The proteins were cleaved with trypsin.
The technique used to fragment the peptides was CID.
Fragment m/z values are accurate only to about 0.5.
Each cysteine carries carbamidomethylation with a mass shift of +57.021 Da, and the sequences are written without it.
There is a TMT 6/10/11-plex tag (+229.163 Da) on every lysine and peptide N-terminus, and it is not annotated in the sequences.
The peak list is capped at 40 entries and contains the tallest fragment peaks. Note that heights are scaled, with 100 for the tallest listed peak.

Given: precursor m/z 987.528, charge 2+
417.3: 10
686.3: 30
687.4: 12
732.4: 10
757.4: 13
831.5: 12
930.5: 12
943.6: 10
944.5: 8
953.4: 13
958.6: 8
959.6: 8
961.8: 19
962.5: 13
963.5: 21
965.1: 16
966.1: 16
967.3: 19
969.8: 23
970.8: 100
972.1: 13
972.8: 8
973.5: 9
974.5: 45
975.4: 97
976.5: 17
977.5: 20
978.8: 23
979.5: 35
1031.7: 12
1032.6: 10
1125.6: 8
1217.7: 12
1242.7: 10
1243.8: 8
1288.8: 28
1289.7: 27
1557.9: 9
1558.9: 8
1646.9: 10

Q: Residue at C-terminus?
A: Arginine (R)

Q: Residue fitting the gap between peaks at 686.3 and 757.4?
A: The difference is 71.1, which corresponds to alanine (A), residue mass 71.0.

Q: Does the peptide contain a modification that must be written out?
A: No.

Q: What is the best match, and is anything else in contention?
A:
1. VLEDAWTVVSLDNQR 0.99

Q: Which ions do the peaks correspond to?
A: 417.3 is y3; 686.3 is b4; 687.4 is b4 isotope; 732.4 is y6; 757.4 is b5; 831.5 is y7; 930.5 is y8; 943.6 is b6; 978.8 is p-H2O^2; 979.5 is p-NH3^2; 1031.7 is y9; 1032.6 is y9 isotope; 1125.6 is b8-H2O; 1217.7 is y10; 1242.7 is b9; 1243.8 is b9 isotope; 1288.8 is y11; 1289.7 is y11 isotope; 1557.9 is b12; 1558.9 is b12 isotope